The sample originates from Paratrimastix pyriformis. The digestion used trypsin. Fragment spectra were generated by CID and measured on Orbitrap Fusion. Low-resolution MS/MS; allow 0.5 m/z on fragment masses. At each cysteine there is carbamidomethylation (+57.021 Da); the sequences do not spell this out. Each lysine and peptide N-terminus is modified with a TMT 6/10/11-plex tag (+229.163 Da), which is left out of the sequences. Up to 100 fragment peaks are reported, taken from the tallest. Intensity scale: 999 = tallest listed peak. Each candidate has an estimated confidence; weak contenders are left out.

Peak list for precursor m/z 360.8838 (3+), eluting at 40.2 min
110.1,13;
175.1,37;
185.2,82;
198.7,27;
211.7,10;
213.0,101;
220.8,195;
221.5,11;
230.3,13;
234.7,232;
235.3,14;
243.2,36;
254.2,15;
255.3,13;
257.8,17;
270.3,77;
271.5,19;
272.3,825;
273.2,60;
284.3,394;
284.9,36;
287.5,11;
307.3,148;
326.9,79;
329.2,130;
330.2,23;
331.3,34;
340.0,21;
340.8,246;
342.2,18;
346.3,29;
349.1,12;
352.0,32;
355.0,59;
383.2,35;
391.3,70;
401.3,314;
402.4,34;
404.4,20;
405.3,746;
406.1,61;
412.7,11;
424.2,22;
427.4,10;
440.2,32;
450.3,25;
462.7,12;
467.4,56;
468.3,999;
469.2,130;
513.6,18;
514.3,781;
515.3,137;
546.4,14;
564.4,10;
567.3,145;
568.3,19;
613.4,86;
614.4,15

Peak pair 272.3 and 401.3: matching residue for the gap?
The gap amounts to 129.0; the matching residue is glutamate (E) at residue mass 129.0.

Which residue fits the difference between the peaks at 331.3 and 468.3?
Gap of 137.0 observed, consistent with residue mass 137.1 for histidine (H).

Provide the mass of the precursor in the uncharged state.
The expression (m/z − 1.00728) × 3 evaluates to 1079.630 Da.

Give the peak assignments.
{"175.1": "y1", "272.3": "y2", "401.3": "y3", "514.3": "y4", "613.4": "y5", "307.3": "y5++", "331.3": "b1", "468.3": "b2", "234.7": "b2++", "567.3": "b3", "284.3": "b3++", "340.8": "b4++", "405.3": "b5++", "383.2": "y3-H2O", "450.3": "b2-H2O", "440.2": "a2", "402.4": "y3 13C", "469.2": "b2 13C", "515.3": "y4 13C", "568.3": "b3 13C", "614.4": "y5 13C"}

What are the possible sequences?
THVLEPR (99%)

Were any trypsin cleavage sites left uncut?
Missed sites: 0.

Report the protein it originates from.
Cullin N-terminal domain-containing protein (PAPYR_2819, A0ABQ8USA0), residues 156 to 162; the same sequence is also encoded elsewhere (other genes: 1).

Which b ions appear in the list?
b1, b2, b3, b4 and b5.

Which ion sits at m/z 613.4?
Assignment for m/z 613.4: y5, i.e. the last 5 residues (VLEPR), charge 1+.